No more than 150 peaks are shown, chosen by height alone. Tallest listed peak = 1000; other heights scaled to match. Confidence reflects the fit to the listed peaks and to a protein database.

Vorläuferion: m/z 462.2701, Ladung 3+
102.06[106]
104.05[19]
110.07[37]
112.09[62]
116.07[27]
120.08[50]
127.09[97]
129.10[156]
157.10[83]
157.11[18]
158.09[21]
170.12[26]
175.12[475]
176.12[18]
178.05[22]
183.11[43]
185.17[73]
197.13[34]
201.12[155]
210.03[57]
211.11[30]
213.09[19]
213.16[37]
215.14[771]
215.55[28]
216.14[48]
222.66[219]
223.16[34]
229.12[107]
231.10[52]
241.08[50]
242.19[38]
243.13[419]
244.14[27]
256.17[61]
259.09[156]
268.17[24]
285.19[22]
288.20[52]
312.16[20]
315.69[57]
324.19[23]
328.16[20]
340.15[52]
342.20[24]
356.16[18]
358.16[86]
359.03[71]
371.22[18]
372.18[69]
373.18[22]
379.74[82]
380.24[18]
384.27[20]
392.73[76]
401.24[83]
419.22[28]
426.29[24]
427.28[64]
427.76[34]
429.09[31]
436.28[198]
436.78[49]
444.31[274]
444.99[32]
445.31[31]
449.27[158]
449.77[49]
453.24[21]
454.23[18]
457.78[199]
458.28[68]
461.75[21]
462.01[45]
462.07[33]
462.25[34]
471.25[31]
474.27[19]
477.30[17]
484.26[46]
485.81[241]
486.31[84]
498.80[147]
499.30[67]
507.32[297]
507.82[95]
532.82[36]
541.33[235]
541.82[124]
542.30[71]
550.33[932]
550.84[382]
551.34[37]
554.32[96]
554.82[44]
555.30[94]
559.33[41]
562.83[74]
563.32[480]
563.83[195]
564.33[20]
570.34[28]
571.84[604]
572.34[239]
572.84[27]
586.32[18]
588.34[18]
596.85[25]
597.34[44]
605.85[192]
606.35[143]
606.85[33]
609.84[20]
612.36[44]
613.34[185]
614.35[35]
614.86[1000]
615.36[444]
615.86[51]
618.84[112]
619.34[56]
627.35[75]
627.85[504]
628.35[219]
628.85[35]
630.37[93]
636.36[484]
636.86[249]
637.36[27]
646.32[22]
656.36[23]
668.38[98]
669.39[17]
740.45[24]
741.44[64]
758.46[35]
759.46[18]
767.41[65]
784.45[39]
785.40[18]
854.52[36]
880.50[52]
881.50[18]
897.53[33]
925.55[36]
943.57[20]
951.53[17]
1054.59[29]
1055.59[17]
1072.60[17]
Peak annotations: 175.12 y1; 444.31 y3; 222.66 y3++; 559.33 y4; 630.37 y5; 315.69 y5++; 401.24 y6++; 457.78 y7++; 507.32 y8++; 571.84 y9++; 636.36 y10++; 243.13 b2; 372.18 b3; 471.25 b4; 605.85 b10++; 157.11 y1-H2O; 158.09 y1-NH3; 426.29 y3-H2O; 427.28 y3-NH3; 542.30 y4-NH3; 612.36 y5-H2O; 613.34 y5-NH3; 784.45 y6-NH3; 392.73 y6-NH3++; 897.53 y7-NH3; 449.27 y7-NH3++; 498.80 y8-NH3++; 562.83 y9-H2O++; 563.32 y9-NH3++; 627.35 y10-H2O++; 627.85 y10-NH3++; 453.24 b4-H2O; 597.34 b10-NH3++; 215.14 a2; 185.17 int(VL-CO); 201.12 int(EV-CO); 211.11 int(EV-H2O); 213.16 int(VL); 229.12 int(EV); 231.10 int(EE-CO); 241.08 int(EE-H2O); 259.09 int(EE); 285.19 int(LK(carb)); 324.19 int(EVL-H2O); 340.15 int(EEV-H2O); 342.20 int(EVL); 358.16 int(EEV); 102.06 imm E; 112.09 imm R-NH3; 176.12 y1 isotope; 216.14 a2 isotope; 223.16 y3++ isotope; 244.14 b2 isotope; 373.18 b3 isotope; 445.31 y3 isotope; 449.77 y7-NH3++ isotope; 458.28 y7++ isotope; 499.30 y8-NH3++ isotope; 507.82 y8++ isotope; 563.83 y9-NH3++ isotope; 564.33 y9-NH3++ 2nd isotope; 572.34 y9++ isotope; 572.84 y9++ 2nd isotope; 606.35 b10++ isotope; 606.85 b10++ 2nd isotope; 614.35 y5-NH3 isotope; 628.35 y10-NH3++ isotope; 628.85 y10-NH3++ 2nd isotope; 636.86 y10++ isotope; 637.36 y10++ 2nd isotope
Ranked matches:
1) IEEVLK(carb)ADLRR, 75%

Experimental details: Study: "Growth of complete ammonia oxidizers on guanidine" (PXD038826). The sample comes from Candidatus Nitrospira inopinata. Digestion enzyme: trypsin. MS instrument: Q Exactive HF | fragmentation: HCD.